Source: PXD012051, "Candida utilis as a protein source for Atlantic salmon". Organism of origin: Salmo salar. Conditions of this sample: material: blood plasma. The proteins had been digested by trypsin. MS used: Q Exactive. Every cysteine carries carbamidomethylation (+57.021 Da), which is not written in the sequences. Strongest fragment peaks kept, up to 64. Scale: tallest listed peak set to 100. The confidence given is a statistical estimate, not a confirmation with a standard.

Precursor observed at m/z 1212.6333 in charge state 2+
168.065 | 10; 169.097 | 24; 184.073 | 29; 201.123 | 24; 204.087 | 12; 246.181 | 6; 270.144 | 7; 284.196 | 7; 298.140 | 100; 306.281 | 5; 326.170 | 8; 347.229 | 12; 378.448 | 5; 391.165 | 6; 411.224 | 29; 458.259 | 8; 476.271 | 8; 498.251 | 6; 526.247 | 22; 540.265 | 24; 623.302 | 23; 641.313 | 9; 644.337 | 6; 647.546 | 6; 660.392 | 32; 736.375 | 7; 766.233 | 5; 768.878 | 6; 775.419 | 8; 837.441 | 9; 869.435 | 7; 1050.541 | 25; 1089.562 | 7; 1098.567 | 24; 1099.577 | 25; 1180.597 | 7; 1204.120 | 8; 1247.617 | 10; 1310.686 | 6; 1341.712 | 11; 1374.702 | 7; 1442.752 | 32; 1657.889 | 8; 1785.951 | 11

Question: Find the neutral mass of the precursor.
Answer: It comes to 2423.252 Da, via (m/z − 1.00728) × 2.

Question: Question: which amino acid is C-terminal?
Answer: That is lysine (K).

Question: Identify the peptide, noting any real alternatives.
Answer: DIPAEIETLTKYFQDAIETVK (prob. 99%)

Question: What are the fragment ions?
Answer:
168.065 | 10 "?"; 169.097 | 24 "?"; 184.073 | 29 "?"; 201.123 | 24 "a2"; 204.087 | 12 "?"; 246.181 | 6 "y2"; 270.144 | 7 "?"; 284.196 | 7 "?"; 298.140 | 100 "internal PAE"; 306.281 | 5 "?"; 326.170 | 8 "b3"; 347.229 | 12 "y3"; 378.448 | 5 "?"; 391.165 | 6 "?"; 411.224 | 29 "internal IPAE"; 458.259 | 8 "y4-H2O"; 476.271 | 8 "y4"; 498.251 | 6 "?"; 526.247 | 22 "b5"; 540.265 | 24 "internal PAEIE"; 623.302 | 23 "?"; 641.313 | 9 "internal PAEIET"; 644.337 | 6 "?"; 647.546 | 6 "?"; 660.392 | 32 "y6"; 736.375 | 7 "?"; 766.233 | 5 "?"; 768.878 | 6 "?"; 775.419 | 8 "y7"; 837.441 | 9 "?"; 869.435 | 7 "b8"; 1050.541 | 25 "y9"; 1089.562 | 7 "y19-H2O²⁺"; 1098.567 | 24 "y19²⁺"; 1099.577 | 25 "?"; 1180.597 | 7 "?"; 1204.120 | 8 "parent-NH3²⁺"; 1247.617 | 10 "?"; 1310.686 | 6 "?"; 1341.712 | 11 "y11"; 1374.702 | 7 "b12"; 1442.752 | 32 "y12"; 1657.889 | 8 "?"; 1785.951 | 11 "y15"

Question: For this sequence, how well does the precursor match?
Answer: A theoretical m/z of 1212.6309 puts the error at +2.0 ppm.

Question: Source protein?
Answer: Type-4 ice-structuring protein LS-12 (AFP4, B5XDA4), residues 26 to 46.

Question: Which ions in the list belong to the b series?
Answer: b3, b5, b8 and b12.